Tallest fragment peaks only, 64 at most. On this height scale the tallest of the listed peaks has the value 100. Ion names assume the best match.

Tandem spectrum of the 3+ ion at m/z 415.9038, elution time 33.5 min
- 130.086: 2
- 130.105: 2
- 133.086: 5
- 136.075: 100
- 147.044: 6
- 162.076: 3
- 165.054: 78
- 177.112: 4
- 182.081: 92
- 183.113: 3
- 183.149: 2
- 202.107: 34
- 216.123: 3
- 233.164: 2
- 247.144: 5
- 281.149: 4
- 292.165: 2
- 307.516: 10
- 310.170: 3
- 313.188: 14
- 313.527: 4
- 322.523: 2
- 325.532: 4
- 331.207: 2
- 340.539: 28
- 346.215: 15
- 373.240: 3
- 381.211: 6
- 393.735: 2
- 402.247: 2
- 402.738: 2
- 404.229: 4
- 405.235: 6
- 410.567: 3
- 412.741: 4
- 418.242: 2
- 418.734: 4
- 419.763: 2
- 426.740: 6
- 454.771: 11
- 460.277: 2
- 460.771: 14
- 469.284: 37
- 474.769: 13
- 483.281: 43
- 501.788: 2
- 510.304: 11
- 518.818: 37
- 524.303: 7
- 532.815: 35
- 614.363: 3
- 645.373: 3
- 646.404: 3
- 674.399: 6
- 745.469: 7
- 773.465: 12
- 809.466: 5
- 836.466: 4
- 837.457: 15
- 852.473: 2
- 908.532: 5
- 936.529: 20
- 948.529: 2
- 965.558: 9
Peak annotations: 182.081 y1, 281.149 y2, 292.165 b2, 852.473 b6, 426.740 b6(2+), 965.558 b7, 483.281 b7(2+), 532.815 b8(2+), 936.529 y7-18, 402.247 b3-18, 948.529 b7-17, 474.769 b7-17(2+), 524.303 b8-17(2+), 136.075 imm. Y
Putative IDs:
1. KYKERFLVY (fairly high)
Modified residues: none | Monoisotopic mass: 1244.6917 Da | Intensity explained: 43% | Protein match: Proto-oncogene vav (VAV1, P15498) | Protein positions: 272-280 | Residues whose order the peaks leave open: K1-Y2, K3-F6

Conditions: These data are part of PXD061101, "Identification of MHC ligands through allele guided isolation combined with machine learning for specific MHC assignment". This one is from Homo sapiens. Sample details: strain: LP-1; material: cell line MHC class I immunopeptides; extract: 35% acetonitrile C18 elution. Undigested sample; no protease applied. The spectra come from Q Exactive, and fragmentation was by HCD.